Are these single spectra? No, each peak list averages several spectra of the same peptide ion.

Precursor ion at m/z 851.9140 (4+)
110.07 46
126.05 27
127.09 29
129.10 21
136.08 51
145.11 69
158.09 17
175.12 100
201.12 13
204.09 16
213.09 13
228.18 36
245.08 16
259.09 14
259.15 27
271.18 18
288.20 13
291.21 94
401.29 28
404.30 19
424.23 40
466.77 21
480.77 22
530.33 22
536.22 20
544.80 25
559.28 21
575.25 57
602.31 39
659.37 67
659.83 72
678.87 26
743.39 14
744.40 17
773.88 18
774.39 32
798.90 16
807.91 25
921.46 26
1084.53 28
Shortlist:
1. [+144.1021]-NNSDK[+144.1021]LQDDIDEDEEK[+144.1021]YFDEEILR: 0.99
Modified residues: an iTRAQ 4-plex tag on the N-terminus, an iTRAQ 4-plex tag on K5 and an iTRAQ 4-plex tag on K16
Chemical formula: C137[13C]9H226N35[15N]3O55
Monoisotopic mass: 3403.6269 Da
Matched intensity: 69%
Bond coverage: 18 of 23
Annotated peaks: 175.12 -> y1; 659.83 -> b9++; 145.11 -> whole tag; 659.37 -> y5; 575.25 -> b4; 136.08 -> immonium Y; 424.23 -> b5++; 602.31 -> b8++; 774.39 -> b11++ isotope; 401.29 -> y3; 1084.53 -> y8; 259.15 -> b1; 921.46 -> y7; 678.87 -> y9++; 807.91 -> y11++; 544.80 -> b7++; 530.33 -> y4; 480.77 -> b6++; 773.88 -> b11++; 271.18 -> y2-NH3; 158.09 -> y1-NH3; 245.08 -> int(DE); 798.90 -> y11-H2O++; 743.39 -> y10++; 259.09 -> int(EE); 288.20 -> y2

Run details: The sample analysed here came from Plasmodium falciparum. Fragment ions were generated by HCD.